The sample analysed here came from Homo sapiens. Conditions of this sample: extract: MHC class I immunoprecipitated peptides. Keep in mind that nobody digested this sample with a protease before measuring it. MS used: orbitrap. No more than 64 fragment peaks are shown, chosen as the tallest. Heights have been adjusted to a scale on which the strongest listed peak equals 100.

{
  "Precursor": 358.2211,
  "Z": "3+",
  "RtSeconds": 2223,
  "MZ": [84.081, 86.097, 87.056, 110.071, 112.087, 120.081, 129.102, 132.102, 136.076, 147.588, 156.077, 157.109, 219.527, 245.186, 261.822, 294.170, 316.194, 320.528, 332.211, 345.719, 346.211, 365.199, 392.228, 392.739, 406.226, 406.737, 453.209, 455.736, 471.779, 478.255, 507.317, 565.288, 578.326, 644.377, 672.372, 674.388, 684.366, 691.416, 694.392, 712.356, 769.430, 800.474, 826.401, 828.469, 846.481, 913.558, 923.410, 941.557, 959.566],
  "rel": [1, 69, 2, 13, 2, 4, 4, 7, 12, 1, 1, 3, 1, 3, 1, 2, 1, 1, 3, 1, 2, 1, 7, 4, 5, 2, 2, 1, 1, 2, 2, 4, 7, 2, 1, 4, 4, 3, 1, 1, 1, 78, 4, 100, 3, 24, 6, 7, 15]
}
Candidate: RHAGRLHLL
Reliability: 0.99
Not ruled out: none close
Calculated monoisotopic mass: 1071.6414 Da; Precursor mass error: +0.1 ppm; Taxon: Homo sapiens; Measured neutral mass: 1071.641 Da; Residues the ladder does not order: R1-H2, G4-R5
Fragment annotation: 86.097 is L/I immonium; 110.071 is H immonium; 112.087 is R-NH3 immonium; 132.102 is y1; 147.588 is b2^2+; 245.186 is y2; 294.170 is b2; 346.211 is b6^2+; 365.199 is b3; 406.226 is b7-NH3^2+; 578.326 is b5; 674.388 is b6-NH3; 691.416 is b6; 800.474 is a7; 828.469 is b7; 913.558 is a8; 941.557 is b8